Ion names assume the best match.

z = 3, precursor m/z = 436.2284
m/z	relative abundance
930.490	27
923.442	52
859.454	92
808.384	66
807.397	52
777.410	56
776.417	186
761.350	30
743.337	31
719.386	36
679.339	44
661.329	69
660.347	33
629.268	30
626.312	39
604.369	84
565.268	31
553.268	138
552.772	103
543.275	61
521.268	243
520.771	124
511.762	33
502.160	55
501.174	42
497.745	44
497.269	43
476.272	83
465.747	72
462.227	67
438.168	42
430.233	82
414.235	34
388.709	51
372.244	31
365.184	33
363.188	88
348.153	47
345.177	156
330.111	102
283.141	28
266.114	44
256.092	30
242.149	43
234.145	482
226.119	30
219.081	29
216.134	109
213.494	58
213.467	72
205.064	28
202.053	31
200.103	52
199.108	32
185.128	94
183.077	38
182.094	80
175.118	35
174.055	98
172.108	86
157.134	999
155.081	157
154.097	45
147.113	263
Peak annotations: 147.113 [y1], 157.134 [a2], 172.108 [internal-QA-CO], 185.128 [b2], 200.103 [internal-QA], 205.064 [internal-M(+15.99)G], 216.134 [y2-H2O], 219.081 [internal-AM(+15.99)], 234.145 [y2], 242.149 [internal-IQ], 345.177 [y3-H2O], 363.188 [y3], 388.709 [y7++], 414.235 [internal-GDKI], 430.233 [y8-CH4SO++], 462.227 [y8++], 465.747 [y9-CH4SO++], 476.272 [y4], 497.745 [y9++], 552.772 [y10-H2O++], 553.268 [y10-NH3++], 604.369 [y5], 719.386 [y6], 776.417 [y7], 859.454 [y8-CH4SO], 923.442 [y8], 930.490 [y9-CH4SO]
Interpretation: AIQAM(+15.99)GDKIESK - 99%
Molecular formula: C54H95N15O20S | Theoretical neutral mass: 1305.6599 Da | Precursor mass error: +2.7 ppm | Matched intensity: 63% | Cleavages seen: 10 of 11 | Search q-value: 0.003 | From protein: Propionyl-CoA carboxylase alpha chain, mitochondrial (PCCA, P05165) | Position in protein: 170-181 | Protein's organism: Homo sapiens | Residues whose order the peaks leave open: A1-I2

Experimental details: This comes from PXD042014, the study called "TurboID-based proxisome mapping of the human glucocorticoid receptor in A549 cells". Sample organism: Homo sapiens. Experimental condition: strain: A549; material: cells; extract: streptavidin pull-down of biotinylated proteins. Proteolysis was carried out with trypsin. Peptides were fragmented with HCD and the spectra were recorded on Q Exactive HF.